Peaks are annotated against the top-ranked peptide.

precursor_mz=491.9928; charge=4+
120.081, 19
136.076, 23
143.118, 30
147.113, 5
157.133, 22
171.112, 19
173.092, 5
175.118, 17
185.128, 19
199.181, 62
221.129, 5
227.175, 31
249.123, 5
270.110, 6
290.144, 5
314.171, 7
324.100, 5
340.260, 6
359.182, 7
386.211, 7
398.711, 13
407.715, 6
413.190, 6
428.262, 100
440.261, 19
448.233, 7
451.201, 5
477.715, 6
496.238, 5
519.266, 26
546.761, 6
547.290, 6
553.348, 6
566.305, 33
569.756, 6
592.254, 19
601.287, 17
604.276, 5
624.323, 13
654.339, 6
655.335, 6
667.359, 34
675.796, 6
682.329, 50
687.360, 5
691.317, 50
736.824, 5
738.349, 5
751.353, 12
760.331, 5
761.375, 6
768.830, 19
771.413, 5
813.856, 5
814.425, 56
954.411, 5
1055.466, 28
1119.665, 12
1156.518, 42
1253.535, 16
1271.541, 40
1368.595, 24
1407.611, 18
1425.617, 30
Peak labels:
199.181 a2
1156.518 y10
1271.541 y11
227.175 b2
1425.617 y13
1055.466 y9
1368.595 y12
768.830 y14-H2O++
1407.611 y13-H2O
601.287 y5
175.118 y1
1253.535 y11-H2O
314.171 internal LAE
761.375 y7-CH4SO
340.260 b3
413.190 y7++
477.715 y8++
270.110 internal GPD
675.796 y12-H2O++
569.756 y10-H2O++
954.411 y8
738.349 y6
Assignment: LILAEGPDTTESHAM[+15.9949]AHR (0.99)
Modified residues: oxidation on M15 | Molecular formula: C82H133N25O29S | Backbone bonds with an ion: 12 of 17 | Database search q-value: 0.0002 | Observed mass: 1963.942 Da

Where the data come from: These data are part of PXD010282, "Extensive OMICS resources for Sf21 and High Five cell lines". The study covers Spodoptera frugiperda and Trichoplusia ni. Sample details: strain: High Five; material: cells; extract: tryptic peptides, high pH reversed-phase prefractionated; method: MaxQuant Andromeda peak list, HCD FTMS. Digestion protease: trypsin. Fragments with a clear isotope pattern were recalculated as singly charged ions.